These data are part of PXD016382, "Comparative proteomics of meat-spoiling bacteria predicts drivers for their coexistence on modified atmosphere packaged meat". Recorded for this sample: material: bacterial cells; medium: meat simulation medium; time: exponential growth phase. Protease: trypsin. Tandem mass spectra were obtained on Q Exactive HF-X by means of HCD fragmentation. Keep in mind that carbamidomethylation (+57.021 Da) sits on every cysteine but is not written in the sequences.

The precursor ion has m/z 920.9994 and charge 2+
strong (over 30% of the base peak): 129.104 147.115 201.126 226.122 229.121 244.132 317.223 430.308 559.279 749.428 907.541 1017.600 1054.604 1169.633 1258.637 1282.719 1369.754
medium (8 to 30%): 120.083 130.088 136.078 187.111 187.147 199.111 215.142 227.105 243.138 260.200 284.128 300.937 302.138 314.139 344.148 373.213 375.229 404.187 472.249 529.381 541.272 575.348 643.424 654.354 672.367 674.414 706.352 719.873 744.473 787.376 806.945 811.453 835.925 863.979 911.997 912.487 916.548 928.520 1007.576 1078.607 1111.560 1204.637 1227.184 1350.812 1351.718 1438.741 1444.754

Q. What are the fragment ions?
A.
120.083 immonium F
129.104 y1-H2O
130.088 y1-NH3
136.078 immonium Y
147.115 y1
201.126 a2
229.121 b2
244.132 int DK
260.200 y2
317.223 y3
344.148 b3
430.308 y4
472.249 b4
529.381 y5
541.272 b5-H2O
559.279 b5
643.424 y6
654.354 b6-H2O
672.367 b6
706.352 b12^2+
744.473 y7
749.428 y13^2+
806.945 y14^2+
907.541 y8
911.997 prec-H2O^2+
912.487 prec-NH3^2+
1054.604 y9
1169.633 y10
1282.719 y11
1369.754 y12

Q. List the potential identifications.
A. DLDKSLDFYTNVLGLK
Reliability: 0.99

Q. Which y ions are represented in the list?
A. y1, y2, y3, y4, y5, y6, y7, y8, y9, y10, y11, y12, y13 and y14.

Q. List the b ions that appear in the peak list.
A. b2, b3, b4, b5, b6 and b12.

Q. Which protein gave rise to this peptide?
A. Aldoketomutase (MX635_03635, A0AAW8RAY3, Carnobacterium divergens), residues 14 to 29 (other genes whose proteins hold it: 1).